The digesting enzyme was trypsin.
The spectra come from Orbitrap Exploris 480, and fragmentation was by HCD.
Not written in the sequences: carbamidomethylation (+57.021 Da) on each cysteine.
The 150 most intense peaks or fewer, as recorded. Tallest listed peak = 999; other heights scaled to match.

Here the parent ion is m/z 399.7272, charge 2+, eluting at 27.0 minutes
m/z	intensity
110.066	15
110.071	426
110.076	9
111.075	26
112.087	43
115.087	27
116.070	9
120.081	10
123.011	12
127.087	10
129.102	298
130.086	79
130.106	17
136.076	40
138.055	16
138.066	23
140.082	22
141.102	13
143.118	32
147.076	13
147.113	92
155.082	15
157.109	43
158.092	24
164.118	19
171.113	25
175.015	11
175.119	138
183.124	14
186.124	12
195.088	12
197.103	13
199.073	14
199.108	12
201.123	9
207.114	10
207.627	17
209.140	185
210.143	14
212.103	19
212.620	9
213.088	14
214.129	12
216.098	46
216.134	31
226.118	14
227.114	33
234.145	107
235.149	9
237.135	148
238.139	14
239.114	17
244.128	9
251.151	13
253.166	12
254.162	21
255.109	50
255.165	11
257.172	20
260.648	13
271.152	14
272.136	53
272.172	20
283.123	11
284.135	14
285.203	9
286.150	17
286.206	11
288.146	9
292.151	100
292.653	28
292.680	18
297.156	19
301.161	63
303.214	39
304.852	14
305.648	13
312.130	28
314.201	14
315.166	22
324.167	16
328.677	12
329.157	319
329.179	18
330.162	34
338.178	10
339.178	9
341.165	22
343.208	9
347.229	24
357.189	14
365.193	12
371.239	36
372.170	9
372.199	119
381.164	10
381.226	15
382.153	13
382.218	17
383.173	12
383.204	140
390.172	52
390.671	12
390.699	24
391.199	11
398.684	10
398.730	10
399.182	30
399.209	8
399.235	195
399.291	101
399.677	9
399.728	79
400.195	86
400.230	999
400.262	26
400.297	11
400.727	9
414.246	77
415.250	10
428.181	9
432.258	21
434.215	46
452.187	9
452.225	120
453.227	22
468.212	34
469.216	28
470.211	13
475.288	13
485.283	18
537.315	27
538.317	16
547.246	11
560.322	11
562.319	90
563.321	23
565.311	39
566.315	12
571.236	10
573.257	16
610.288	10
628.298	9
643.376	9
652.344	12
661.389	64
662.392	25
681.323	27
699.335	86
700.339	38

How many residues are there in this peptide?
Length: 7 residues.

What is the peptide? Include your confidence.
HVSQISK (secure)

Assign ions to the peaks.
110.07 -> imm H, 129.10 -> y1-H2O+, 209.14 -> a2+, 237.14 -> b2+, 452.23 -> b4+, 234.15 -> y2+, 147.11 -> y1+, 562.32 -> y5+, 130.09 -> y1-NH3+, 399.73 -> prec++, 661.39 -> y6+, 434.22 -> b4-H2O+, 565.31 -> b5+, 216.13 -> y2-H2O+, 537.32 -> a5+, 111.08 -> imm H isotope, 662.39 -> y6+ isotope, 347.23 -> y3+, 563.32 -> y5+ isotope, 315.17 -> int(VSQ), 453.23 -> b4+ isotope, 297.16 -> int(VSQ-H2O), 329.18 -> int(SQI), 130.11 -> y1-H2O+ isotope, 538.32 -> a5+ isotope, 324.17 -> b3+, 238.14 -> b2+ isotope, 210.14 -> a2+ isotope, 475.29 -> y4+, 566.32 -> b5+ isotope, 652.34 -> b6+, 643.38 -> y6-H2O+, 235.15 -> y2+ isotope

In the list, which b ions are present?
b2, b3, b4, b5 and b6.